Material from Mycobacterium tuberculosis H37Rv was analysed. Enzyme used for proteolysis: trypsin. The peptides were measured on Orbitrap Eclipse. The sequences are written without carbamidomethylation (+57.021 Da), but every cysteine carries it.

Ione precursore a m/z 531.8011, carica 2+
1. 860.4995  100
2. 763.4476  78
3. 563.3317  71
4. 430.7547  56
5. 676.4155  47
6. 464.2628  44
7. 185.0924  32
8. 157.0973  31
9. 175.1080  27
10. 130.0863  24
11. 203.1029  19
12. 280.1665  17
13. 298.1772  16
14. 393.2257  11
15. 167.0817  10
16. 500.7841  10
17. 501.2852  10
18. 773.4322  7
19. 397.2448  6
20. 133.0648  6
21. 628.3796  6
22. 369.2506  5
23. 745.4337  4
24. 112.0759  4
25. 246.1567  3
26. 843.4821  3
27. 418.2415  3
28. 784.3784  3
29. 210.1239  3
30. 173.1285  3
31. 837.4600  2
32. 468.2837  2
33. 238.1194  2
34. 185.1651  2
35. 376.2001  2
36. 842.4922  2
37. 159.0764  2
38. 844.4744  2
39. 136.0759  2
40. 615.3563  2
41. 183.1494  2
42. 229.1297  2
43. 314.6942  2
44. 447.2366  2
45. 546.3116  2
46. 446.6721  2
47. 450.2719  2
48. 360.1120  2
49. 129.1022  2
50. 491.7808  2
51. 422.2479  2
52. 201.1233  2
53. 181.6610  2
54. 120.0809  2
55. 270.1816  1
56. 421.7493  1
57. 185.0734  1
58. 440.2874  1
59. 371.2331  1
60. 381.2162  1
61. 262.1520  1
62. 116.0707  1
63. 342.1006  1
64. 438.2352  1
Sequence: TTPSIVAFAR (confidence 0.99)
Mods: none
Chemical formula: C48H79N13O14
Calculated mass: 1061.5869 Da
Intensity explained: 77%
Backbone bonds with an ion: 7 of 9
Protein match: Chaperone protein DnaK (dnaK, P9WMJ9)
Protein positions: 35-44
Species: Mycobacterium tuberculosis
Precursor neutral mass: 1061.588 Da
Assignments: 120.0809 immonium F; 173.1285 internal SI-CO; 175.1080 a2; 185.0924 b2-H2O; 201.1233 internal SI; 203.1029 b2; 229.1297 y2-NH3; 246.1567 y2; 280.1665 internal PSI-H2O; 298.1772 internal PSI; 376.2001 y3-NH3; 393.2257 y3; 397.2448 internal PSIV; 421.7493 y8-H2O²⁺; 430.7547 y8²⁺; 447.2366 y4-NH3; 464.2628 y4; 468.2837 internal PSIVA; 563.3317 y5; 615.3563 internal PSIVAF; 676.4155 y6; 745.4337 y7-H2O; 763.4476 y7; 842.4922 y8-H2O; 843.4821 y8-NH3; 860.4995 y8